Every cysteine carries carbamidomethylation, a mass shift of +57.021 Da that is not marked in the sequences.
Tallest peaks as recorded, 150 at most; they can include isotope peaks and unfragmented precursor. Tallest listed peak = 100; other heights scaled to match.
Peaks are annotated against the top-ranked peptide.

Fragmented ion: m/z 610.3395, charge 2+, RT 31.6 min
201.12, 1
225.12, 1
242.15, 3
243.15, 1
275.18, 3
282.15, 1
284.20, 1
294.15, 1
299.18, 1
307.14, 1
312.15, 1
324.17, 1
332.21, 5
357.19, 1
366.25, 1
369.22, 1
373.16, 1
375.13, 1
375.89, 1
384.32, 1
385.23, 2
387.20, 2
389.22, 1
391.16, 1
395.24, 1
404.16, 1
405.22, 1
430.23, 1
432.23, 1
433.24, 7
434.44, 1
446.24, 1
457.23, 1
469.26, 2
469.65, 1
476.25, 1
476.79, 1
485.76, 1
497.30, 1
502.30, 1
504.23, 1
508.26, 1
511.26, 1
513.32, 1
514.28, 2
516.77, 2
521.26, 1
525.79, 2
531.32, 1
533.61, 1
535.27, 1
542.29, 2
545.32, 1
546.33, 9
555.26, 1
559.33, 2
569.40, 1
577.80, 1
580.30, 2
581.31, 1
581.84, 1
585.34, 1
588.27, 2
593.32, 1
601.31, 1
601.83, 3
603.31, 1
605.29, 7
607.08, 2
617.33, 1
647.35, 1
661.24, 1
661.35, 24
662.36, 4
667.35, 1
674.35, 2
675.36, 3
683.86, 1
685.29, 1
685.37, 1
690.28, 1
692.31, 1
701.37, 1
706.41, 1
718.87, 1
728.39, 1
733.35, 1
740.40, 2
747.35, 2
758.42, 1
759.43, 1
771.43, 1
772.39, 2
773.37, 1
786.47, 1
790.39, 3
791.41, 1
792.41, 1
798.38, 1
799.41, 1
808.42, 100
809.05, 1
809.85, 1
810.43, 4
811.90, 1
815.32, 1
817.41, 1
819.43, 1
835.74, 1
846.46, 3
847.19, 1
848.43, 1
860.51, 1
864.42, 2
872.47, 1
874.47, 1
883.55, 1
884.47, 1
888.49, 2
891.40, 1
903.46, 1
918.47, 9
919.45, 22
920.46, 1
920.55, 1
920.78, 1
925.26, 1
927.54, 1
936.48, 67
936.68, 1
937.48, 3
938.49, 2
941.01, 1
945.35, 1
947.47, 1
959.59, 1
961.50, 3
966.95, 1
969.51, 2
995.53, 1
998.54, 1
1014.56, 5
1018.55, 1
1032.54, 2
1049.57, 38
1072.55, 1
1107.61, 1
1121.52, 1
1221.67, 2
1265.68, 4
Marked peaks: 433.24 is y5; 546.33 is y6; 661.35 is y7; 808.42 is y8; 936.48 is y9; 1049.57 is y10; 581.84 is y11 2+; 284.20 is b3; 559.33 is b5; 674.35 is b6; 888.49 is b8; 790.39 is y8-H2O; 791.41 is y8-NH3; 918.47 is y9-H2O; 919.45 is y9-NH3; 1032.54 is y10-NH3; 516.77 is y10-NH3 2+; 395.24 is b4-NH3; 542.29 is b5-NH3; 998.54 is b10-H2O; 601.83 is p-NH3 2+; 242.15 is internal-IQ; 389.22 is internal-IQF; 502.30 is internal-IIQF; 243.15 is internal-IQ M+1; 662.36 is y7 M+1; 792.41 is y8-NH3 M+1; 920.46 is y9-NH3 M+1; 937.48 is y9 M+1; 938.49 is y9 M+2
Likeliest peptide: GIIQFDITGAGK
Assignment confidence: confident, 99%
Close rivals: none
Elemental formula: C55H90N14O17; Monoisotopic mass: 1218.6608 Da; Matched intensity: 69%; Bond coverage: 8 of 11; Observed mass: 1218.664 Da

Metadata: The biological source of the sample is Phytophthora nicotianae. Conditions of this sample: material: zoospore flagella membrane fraction; time: zoospore stage; medium: V8 liquid medium, then 2% water agar for 7 days, zoospores released in water; extract: membrane-enriched (Mem-PER), SDS-PAGE gel band in-gel tryptic digest. Proteolysis was carried out with trypsin. MS instrument: timsTOF Pro.